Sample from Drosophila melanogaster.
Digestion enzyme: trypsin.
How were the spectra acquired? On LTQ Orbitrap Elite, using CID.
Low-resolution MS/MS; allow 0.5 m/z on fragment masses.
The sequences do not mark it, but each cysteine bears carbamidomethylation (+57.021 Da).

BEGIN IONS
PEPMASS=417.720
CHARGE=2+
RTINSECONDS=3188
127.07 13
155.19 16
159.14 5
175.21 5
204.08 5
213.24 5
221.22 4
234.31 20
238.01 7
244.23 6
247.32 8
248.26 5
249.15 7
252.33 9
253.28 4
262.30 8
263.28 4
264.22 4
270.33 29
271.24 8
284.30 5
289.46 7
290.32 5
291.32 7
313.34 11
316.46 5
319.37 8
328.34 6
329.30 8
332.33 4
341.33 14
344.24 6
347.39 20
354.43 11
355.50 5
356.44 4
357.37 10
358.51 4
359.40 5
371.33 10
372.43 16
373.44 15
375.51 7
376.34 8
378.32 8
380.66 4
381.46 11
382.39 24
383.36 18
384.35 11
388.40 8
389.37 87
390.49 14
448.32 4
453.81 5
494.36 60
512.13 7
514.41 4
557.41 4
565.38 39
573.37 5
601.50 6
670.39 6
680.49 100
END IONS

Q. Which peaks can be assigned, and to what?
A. 234.31 [y2], 347.39 [y3], 494.36 [y4], 565.38 [y5], 680.49 [y6], 389.37 [y7++], 155.19 [b2], 270.33 [b3], 341.33 [b4], 601.50 [b6], 329.30 [y3-H2O], 670.39 [b7-H2O]

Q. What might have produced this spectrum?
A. GPDAFISK (prob. 99%)

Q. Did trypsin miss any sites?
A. The peptide contains none.

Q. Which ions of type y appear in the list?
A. y2, y3, y4, y5, y6 and y7.

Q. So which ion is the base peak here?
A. Ion: y6. m/z: 680.49. Corresponds to the last 6 residues (DAFISK), charge 1+.